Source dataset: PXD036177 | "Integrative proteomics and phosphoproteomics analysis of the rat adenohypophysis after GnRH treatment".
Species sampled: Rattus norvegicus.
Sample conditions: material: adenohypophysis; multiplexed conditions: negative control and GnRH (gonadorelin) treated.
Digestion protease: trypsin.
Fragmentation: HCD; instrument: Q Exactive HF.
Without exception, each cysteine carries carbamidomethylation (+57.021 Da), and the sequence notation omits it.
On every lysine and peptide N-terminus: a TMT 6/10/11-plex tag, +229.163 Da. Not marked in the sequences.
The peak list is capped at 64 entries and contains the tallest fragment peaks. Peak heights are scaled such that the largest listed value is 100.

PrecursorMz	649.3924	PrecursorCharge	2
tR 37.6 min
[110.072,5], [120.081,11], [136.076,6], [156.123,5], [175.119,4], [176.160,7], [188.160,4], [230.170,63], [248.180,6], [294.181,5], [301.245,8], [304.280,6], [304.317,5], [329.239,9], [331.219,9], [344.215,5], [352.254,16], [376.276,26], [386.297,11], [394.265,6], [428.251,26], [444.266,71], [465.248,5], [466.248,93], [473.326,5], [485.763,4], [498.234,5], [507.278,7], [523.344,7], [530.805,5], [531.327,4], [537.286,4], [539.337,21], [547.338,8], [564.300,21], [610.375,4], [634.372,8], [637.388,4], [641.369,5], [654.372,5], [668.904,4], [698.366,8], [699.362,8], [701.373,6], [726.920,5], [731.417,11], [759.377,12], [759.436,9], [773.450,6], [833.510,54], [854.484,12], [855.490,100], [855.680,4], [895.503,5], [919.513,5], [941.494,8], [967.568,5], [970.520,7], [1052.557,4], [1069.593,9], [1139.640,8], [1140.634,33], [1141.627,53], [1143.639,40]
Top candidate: TISLDYK
Reliability: 90%
Molecular formula: C54[13C]8H102N10[15N]2O17
Calculated monoisotopic mass: 1296.7695 Da
Mass error: +0.6 ppm
Explained intensity: 17%
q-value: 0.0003
Protein: Activating signal cointegrator 1 complex subunit 3 (Ascc3, F1LPQ2)
Taxon: Rattus norvegicus
Precursor neutral mass: 1296.770 Da
Fragment ions: 376.276 (y1+), 539.337 (y2+), 654.372 (y3+), 854.484 (y5+), 967.568 (y6+), 331.219 (b1+), 531.327 (b3+), 759.436 (b5+), 136.076 (immonium Y), 230.170 (intact tag)